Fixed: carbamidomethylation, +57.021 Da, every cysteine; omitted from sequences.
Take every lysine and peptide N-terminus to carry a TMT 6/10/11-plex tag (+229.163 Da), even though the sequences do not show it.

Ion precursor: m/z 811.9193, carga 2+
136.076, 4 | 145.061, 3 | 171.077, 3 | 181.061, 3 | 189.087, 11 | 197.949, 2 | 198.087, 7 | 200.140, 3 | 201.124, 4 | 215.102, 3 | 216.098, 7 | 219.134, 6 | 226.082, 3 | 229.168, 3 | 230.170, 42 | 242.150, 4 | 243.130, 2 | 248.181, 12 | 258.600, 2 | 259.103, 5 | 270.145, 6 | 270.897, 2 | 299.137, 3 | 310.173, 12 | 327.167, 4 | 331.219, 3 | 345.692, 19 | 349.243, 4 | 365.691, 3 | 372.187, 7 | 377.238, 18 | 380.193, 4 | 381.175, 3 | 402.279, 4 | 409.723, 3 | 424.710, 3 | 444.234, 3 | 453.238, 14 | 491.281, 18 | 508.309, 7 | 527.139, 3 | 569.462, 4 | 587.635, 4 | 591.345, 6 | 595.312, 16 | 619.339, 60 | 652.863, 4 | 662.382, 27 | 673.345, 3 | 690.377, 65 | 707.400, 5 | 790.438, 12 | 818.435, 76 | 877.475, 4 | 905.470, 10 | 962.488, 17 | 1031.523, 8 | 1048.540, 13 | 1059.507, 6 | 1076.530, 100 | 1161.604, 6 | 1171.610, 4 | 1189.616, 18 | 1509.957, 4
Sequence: FNQAQSGNIQSTV (secure, 99%)
Modified residues: only the fixed ones
Chemical formula: C66[13C]4H112N19[15N]O24
Mass error: -1.4 ppm
Matched intensity: 75%
Cleavages seen: 10 of 12
Taxon: Homo sapiens
Precursor neutral mass: 1621.824 Da
Specificity: one end was not made by the enzyme
Order not shown by the fragments: Q10-S11, T12-V13
Ions assigned: 145.061 is SG internal; 171.077 is ST-H2O internal; 189.087 is ST internal; 198.087 is QS-H2O internal; 201.124 is y2-H2O; 216.098 is QS internal; 219.134 is y2; 230.170 is whole tag; 242.150 is IQ internal; 259.103 is SGN internal; 349.243 is a1; 372.187 is SGNI internal; 377.238 is b1; 491.281 is b2; 591.345 is a3; 619.339 is b3; 662.382 is a4; 673.345 is b4-NH3; 690.377 is b4; 790.438 is a5; 818.435 is b5; 877.475 is a6; 905.470 is b6; 962.488 is b7; 1048.540 is a8; 1059.507 is b8-NH3; 1076.530 is b8; 1171.610 is b9-H2O; 1189.616 is b9

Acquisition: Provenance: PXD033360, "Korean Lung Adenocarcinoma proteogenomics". Sample: Homo sapiens. Experimental condition: material: lung tissue; clinical group: never-smoker lung adenocarcinoma without EGFR or ALK alteration; extract: tryptic peptides, high-pH reversed-phase fraction, global proteome; fraction: 16. The protease used was trypsin. Recorded with HCD fragmentation (instrument: Q Exactive).